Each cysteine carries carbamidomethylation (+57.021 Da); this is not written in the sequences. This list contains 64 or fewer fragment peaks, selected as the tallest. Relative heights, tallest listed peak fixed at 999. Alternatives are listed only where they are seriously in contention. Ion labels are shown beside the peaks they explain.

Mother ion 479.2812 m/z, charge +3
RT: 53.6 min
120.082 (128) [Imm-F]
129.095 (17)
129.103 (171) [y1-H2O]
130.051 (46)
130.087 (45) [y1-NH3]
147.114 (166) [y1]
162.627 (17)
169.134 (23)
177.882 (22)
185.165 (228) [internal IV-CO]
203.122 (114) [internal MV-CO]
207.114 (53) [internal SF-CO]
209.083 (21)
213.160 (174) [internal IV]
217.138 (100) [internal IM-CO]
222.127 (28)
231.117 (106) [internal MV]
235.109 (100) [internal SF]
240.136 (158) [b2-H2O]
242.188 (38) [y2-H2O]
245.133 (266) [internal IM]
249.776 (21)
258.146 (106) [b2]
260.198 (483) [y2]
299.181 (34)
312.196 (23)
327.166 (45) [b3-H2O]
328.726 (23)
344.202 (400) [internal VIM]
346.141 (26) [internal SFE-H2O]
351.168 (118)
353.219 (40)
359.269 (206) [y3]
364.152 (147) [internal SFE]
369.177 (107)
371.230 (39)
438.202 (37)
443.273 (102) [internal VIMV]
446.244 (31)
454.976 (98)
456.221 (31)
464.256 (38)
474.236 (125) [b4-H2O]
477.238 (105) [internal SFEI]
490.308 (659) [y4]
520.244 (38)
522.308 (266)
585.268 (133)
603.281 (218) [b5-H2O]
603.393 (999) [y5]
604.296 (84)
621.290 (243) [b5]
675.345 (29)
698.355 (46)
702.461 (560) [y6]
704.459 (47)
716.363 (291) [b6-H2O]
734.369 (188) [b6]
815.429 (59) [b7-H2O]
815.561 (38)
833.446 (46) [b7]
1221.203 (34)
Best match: EKSFEIVIMVLK (99%)
Modified residues: none
Elemental formula: C67H114N14O18S
Theoretical neutral mass: 1434.8156 Da
Mass error: +4.3 ppm
Intensity explained: 82%
From protein: Galectin-8 (LGALS8, O00214)
Organism: Homo sapiens
Neutral mass: 1434.822 Da
Order not fixed by the main ion series: E1-K2, S3-E5

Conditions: In terms of species, the sample is from Homo sapiens. For digestion, trypsin was used. The data were collected using HCD fragmentation.